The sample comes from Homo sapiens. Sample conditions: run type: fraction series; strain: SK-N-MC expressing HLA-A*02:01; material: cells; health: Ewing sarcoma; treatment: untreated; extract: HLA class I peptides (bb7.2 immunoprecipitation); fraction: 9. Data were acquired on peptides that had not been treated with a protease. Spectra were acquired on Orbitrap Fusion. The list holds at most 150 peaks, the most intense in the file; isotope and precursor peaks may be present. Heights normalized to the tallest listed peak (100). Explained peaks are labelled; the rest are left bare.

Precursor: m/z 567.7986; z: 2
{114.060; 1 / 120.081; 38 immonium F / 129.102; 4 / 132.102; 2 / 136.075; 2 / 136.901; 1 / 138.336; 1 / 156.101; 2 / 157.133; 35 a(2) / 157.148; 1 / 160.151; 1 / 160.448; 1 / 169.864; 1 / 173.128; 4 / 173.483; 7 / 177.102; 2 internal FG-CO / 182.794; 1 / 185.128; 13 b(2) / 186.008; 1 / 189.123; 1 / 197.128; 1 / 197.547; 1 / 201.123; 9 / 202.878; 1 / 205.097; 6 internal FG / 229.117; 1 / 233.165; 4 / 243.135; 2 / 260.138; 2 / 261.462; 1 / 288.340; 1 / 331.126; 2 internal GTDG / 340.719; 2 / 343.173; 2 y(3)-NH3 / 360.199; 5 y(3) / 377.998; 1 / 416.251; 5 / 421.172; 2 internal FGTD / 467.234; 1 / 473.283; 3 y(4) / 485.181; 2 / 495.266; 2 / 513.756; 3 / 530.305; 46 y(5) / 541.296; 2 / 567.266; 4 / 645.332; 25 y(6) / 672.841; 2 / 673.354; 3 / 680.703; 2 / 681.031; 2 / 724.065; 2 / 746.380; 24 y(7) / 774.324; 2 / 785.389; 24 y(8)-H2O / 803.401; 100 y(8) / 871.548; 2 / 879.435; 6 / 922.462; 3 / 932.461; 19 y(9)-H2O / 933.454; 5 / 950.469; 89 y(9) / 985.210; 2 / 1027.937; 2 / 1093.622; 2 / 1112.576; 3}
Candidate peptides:
1. ALFGTDGIRNA, probability 99%
Theoretical neutral mass: 1133.5829 Da; Explained intensity: 79%; Bond coverage: 7 of 10; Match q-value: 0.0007; Protein: Nucleoside diphosphate kinase homolog 7 (NME7, Q9Y5B8); Protein positions: 194-204; Taxon: Homo sapiens; Precursor neutral mass: 1133.583 Da; Residues whose order the peaks leave open: A1-L2, R9-A11